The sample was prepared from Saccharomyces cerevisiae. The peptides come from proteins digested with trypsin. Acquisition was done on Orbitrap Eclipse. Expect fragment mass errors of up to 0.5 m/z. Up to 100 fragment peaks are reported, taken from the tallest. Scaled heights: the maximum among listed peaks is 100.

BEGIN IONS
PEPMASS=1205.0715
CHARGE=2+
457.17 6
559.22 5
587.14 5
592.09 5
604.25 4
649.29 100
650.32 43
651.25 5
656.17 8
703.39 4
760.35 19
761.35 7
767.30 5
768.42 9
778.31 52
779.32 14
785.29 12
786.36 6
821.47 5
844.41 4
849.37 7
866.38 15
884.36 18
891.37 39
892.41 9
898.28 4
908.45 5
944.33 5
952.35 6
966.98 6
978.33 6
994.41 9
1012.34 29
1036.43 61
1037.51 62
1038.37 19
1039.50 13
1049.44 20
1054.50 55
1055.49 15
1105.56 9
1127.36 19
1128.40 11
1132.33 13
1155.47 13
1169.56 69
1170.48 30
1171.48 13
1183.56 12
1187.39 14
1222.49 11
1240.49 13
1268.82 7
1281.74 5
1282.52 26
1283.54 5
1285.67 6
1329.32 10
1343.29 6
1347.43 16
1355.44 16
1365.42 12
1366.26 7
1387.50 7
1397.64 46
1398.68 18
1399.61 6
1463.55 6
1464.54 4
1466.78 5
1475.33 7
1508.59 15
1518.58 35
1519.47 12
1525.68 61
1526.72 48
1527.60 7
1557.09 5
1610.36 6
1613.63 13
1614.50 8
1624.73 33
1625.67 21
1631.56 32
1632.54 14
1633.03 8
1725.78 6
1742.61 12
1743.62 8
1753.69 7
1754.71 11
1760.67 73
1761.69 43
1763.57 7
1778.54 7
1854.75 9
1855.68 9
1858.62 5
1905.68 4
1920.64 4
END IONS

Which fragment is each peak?
m/z 649.29: y5+
m/z 650.32: y5+ isotope
m/z 656.17: b5+
m/z 760.35: y6-H2O+
m/z 767.30: b6-H2O+
m/z 778.31: y6+
m/z 779.32: y6+ isotope
m/z 785.29: b6+
m/z 786.36: b6+ isotope
m/z 866.38: b7-H2O+
m/z 884.36: b7+
m/z 891.37: y7+
m/z 892.41: y7+ isotope
m/z 994.41: b8-H2O+
m/z 1012.34: b8+
m/z 1036.43: y8-H2O+
m/z 1054.50: y8+
m/z 1055.49: y8+ isotope
m/z 1127.36: b9+
m/z 1128.40: b9+ isotope
m/z 1169.56: y9+
m/z 1170.48: y9+ isotope
m/z 1222.49: b10-H2O+
m/z 1240.49: b10+
m/z 1282.52: y10+
m/z 1283.54: y10+ isotope
m/z 1355.44: b11+
m/z 1397.64: y11+
m/z 1398.68: y11+ isotope
m/z 1508.59: y12-NH3+
m/z 1518.58: b12+
m/z 1519.47: b12+ isotope
m/z 1525.68: y12+
m/z 1526.72: y12+ isotope
m/z 1613.63: b13-H2O+
m/z 1614.50: b13-H2O+ isotope
m/z 1624.73: y13+
m/z 1625.67: y13+ isotope
m/z 1631.56: b13+
m/z 1632.54: b13+ isotope
m/z 1742.61: b14-H2O+
m/z 1743.62: b14-H2O+ isotope
m/z 1753.69: y14+
m/z 1760.67: b14+
m/z 1761.69: b14+ isotope
m/z 1854.75: y15+
m/z 1855.68: y15+ isotope

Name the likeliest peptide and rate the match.
LDYYTEVQDLDYLEPYIEK (confidence 99%)

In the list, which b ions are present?
b5, b6, b7, b8, b9, b10, b11, b12, b13 and b14.

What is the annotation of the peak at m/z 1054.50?
m/z 1054.50 is assigned as y8+, that is, the last 8 residues (YLEPYIEK), charge 1+.

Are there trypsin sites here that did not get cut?
The peptide contains none.

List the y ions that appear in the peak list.
y5, y6, y7, y8, y9, y10, y11, y12, y13, y14 and y15.